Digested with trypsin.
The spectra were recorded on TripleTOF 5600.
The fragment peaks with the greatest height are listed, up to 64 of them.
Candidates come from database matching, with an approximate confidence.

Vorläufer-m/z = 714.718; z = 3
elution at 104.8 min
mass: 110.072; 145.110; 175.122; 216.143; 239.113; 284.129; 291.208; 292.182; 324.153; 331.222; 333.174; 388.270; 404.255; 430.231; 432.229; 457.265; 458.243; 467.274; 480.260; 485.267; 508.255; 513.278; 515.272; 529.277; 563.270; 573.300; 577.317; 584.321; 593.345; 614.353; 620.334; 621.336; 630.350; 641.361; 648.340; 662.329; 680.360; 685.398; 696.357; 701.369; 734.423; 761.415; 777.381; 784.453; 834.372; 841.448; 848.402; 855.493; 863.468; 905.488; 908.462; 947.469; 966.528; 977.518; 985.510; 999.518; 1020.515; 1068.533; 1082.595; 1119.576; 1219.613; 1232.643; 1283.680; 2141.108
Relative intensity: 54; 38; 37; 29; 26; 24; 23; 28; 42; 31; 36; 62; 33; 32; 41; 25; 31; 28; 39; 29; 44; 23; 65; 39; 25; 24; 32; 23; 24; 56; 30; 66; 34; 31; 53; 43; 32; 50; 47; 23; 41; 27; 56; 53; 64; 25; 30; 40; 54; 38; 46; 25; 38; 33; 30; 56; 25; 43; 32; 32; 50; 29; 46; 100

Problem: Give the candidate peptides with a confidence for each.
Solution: [+144.1021]-AEYLLEHGAIDQIVDRR
Probability: 99%
Close rivals: n/a

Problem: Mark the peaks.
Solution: 110.072 immonium H, 145.110 intact tag, 175.122 y1, 331.222 y2, 480.260 a3, 508.255 b3, 529.277 b8²⁺, 593.345 a4, 621.336 b4, 696.357 y12-NH3²⁺, 734.423 b5, 761.415 y13²⁺, 863.468 b6